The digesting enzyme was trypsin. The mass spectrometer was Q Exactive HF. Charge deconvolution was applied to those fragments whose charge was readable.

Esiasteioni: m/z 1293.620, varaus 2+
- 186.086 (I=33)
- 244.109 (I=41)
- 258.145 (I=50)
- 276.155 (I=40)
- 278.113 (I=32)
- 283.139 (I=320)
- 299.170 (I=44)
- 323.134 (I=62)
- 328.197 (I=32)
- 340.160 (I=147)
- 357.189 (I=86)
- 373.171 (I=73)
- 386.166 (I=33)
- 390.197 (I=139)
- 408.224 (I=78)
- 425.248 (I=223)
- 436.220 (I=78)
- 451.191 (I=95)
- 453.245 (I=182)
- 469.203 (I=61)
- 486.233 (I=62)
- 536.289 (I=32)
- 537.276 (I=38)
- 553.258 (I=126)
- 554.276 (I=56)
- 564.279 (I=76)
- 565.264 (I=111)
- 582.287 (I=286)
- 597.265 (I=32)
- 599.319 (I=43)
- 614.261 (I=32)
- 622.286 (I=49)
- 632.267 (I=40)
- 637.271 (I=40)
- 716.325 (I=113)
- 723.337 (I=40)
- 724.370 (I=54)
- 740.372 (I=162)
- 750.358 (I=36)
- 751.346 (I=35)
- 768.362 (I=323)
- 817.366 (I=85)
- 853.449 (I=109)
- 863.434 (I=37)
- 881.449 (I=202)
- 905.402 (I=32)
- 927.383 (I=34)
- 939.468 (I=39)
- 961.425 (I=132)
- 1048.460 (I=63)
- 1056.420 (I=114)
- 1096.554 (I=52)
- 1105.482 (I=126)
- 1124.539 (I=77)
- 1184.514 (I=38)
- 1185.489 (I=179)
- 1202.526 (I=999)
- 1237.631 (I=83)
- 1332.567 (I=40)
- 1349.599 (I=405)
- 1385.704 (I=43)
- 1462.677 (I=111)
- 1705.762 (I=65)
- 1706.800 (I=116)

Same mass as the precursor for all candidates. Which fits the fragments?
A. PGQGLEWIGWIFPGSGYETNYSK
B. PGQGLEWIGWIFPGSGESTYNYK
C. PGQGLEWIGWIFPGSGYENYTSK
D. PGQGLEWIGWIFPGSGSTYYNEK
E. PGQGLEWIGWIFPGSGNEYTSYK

PGQGLEWIGWIFPGSGSTYYNEK, candidate D. Matches (b and y ions) = 15 for A, 15 for B, 15 for C, 20 for D and 15 for E.

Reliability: 0.99
Peaks accounted for:
1202.526 → y11
1349.599 → y12
768.362 → b7
283.139 → b3
582.287 → b6
425.248 → a5
881.449 → b8
453.245 → b5
1185.489 → y11-NH3
740.372 → a7
340.160 → b4
390.197 → y3
961.425 → y8
1105.482 → y10
553.258 → y4
716.325 → y5
1462.677 → y13
565.264 → b6-NH3
853.449 → a8
357.189 → WIG internal
817.366 → y6
1237.631 → b11
436.220 → b5-NH3
1124.539 → b10
564.279 → b6-H2O
373.171 → y3-NH3
1705.762 → y15
1048.460 → y9
486.233 → GLEW internal
323.134 → b4-NH3
1096.554 → a10
258.145 → y2-H2O
299.170 → QGL internal
244.109 → GW internal
723.337 → y13-NH3²⁺
276.155 → y2
1332.567 → y12-NH3
1184.514 → y11-H2O
863.434 → b8-H2O
750.358 → b7-H2O
751.346 → b7-NH3
386.166 → PGSGS internal
186.086 → GQ internal
278.113 → YN internal